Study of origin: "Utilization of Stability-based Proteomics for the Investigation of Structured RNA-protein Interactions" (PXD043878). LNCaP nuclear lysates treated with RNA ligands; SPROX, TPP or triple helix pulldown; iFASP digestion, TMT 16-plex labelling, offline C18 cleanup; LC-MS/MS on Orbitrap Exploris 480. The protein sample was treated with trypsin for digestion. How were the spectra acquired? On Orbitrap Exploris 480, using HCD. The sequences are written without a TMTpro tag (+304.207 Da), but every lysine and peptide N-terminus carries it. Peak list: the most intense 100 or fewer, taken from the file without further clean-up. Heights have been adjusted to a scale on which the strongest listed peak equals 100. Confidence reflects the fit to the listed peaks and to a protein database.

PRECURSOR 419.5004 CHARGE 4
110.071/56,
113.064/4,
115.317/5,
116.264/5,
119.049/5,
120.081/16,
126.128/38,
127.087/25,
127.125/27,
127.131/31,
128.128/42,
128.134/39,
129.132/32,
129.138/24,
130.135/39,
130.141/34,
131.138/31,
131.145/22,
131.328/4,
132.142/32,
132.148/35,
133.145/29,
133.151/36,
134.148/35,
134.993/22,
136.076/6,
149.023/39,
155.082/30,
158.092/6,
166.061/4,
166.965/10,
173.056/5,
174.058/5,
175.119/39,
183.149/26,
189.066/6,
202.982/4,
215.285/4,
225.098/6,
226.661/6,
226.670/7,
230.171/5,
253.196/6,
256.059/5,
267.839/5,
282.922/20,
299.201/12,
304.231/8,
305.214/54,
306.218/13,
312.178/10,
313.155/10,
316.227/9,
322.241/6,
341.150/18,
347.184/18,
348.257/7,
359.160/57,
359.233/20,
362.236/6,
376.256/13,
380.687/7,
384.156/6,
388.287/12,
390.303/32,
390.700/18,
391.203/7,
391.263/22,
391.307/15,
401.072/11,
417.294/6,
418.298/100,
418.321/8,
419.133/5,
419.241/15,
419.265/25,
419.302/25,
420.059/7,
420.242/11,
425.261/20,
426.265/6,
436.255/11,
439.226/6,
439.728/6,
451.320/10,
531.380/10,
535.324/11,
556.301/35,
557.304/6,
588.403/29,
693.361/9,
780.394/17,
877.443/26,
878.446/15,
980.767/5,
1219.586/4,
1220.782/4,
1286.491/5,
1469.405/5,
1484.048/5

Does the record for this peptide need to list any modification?
No, none.

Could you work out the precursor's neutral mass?
The m/z less the proton mass (1.00728), all multiplied by 4, is 1673.972 Da.

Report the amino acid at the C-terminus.
That is arginine (R).

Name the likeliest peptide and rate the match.
1) ILGPIPSHMIHR [0.99]

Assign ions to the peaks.
y1	175.12
y2	312.18
y3	425.26
y4	556.30
y5	693.36
y5^2+	347.18
y6	780.39
y6^2+	390.70
y7	877.44
y7^2+	439.23
b2	531.38
b3	588.40
y1-17	158.09
a1	390.30
imm H	110.07
intact tag	305.21
tag reporter	126.13
tag reporter	127.13
tag reporter	127.13
tag reporter	128.13
tag reporter	128.13
tag reporter	129.13
tag reporter	129.14
tag reporter	130.14
tag reporter	130.14
tag reporter	131.14
tag reporter	131.15
tag reporter	132.14
tag reporter	132.15
tag reporter	133.15
tag reporter	133.15
tag reporter	134.15
intact tag 13C	306.22
y6^2+ 13C	391.20
y3 13C	426.27
y7^2+ 13C	439.73
y4 13C	557.30
y7 13C	878.45